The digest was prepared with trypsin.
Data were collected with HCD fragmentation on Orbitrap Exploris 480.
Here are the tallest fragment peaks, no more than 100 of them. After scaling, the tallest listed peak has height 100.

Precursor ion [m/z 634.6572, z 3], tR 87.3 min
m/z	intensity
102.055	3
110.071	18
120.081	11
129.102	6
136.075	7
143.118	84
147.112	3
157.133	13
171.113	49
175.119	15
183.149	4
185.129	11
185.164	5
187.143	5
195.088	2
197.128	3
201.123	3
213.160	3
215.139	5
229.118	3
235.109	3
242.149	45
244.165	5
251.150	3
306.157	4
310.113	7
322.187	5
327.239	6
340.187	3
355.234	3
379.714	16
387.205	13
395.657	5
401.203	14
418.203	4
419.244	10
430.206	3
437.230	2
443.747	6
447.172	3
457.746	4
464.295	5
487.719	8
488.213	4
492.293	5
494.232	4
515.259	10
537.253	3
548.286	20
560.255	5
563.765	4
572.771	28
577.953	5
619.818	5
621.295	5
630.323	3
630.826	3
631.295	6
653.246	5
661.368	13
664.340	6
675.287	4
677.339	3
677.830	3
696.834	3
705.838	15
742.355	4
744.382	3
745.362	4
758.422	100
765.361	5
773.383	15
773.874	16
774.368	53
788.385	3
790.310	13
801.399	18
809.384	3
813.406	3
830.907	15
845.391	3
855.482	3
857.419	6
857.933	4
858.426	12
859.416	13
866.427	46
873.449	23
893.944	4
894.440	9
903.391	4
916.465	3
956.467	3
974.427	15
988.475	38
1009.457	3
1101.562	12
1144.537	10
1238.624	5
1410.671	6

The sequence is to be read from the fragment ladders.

The precursor sits at m/z 634.6572 with charge 3+, so the neutral mass is 1900.950 Da.

y ladder, starting at 19.018 for water plus a proton, read from the C-terminus:
y1 175.119: +156.101 = R
y2 306.157: +131.038 = M
y3 419.244: +113.087 = L/I
y4 548.286: +129.042 = E
y5 661.368: +113.082 = L/I
y6 758.422: +97.054 = P
y7 873.449: +115.027 = D
y8 988.475: +115.026 = D
y9 1101.562: +113.087 = L/I
y10 1238.624: +137.062 = H
y12 1410.671: +172.047 = a gap consistent with D + G
Gap from the last y ion to MH+: 491.29 = an open gap

For the b series, read from the N-terminus and start from a proton (1.007):
b2 171.113: +170.106 = a gap consistent with A + V, or G + L/I
b3 242.149: +71.036 = A
b4 355.234: +113.085 = L/I
b5 492.293: +137.059 = H
b7 664.340: +172.047 = a gap consistent with D + G
b8 801.399: +137.059 = H
b? 1144.537: +343.138 = an open gap

Combined: [gap 170.106]ALH[gap 172.047]HLDDPLELMR. These steps give only the mass of each gap. L is written for L/I.

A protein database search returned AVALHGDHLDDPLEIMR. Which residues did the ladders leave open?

AV weighs 170.106, for the gap of 170.106.
GD weighs 172.048, for the gap of 172.047.
The whole peptide comes to 1900.947 Da, against 1900.950 measured.

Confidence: near certain, 99%
Fragment matches: y1 +R (175.119), y2 +M (306.157), y3 +I (419.244), y4 +E (548.286), y5 +L (661.368), y6 +P (758.422), y6²⁺ (379.714), y7 +D (873.449), y7²⁺ (437.230), y8 +D (988.475), y9 +L (1101.562), y10 +H (1238.624), y10²⁺ (619.818), y12 +GD (1410.671), y12²⁺ (705.838), y13²⁺ +H (774.368), y14²⁺ +L (830.907), y15²⁺ +A (866.427), y15³⁺ (577.953), b2 +AV (171.113), b3 +A (242.149), b4 +L (355.234), b5 +H (492.293), b7 +GD (664.340), b8 +H (801.399), b8²⁺ (401.203), b9²⁺ +L (457.746), b10²⁺ +D (515.259), b11 +D (1144.537), b11²⁺ (572.771), b12²⁺ +P (621.295), b14²⁺ +LE (742.355), y5-H2O²⁺ (322.187), y12-H2O²⁺ (696.834), y13-H2O²⁺ (765.361), y15-H2O²⁺ (857.419), b11-H2O²⁺ (563.765), a2 (143.118), a4 (327.239), a5 (464.295), internal AL-CO (157.133), internal AL (185.129), internal HG (195.088), internal LD-CO (201.123), internal LD (229.118), internal LH (251.150), internal HGD (310.113), internal PLE (340.187), internal HGDH (447.172), imm E (102.055), imm H (110.071)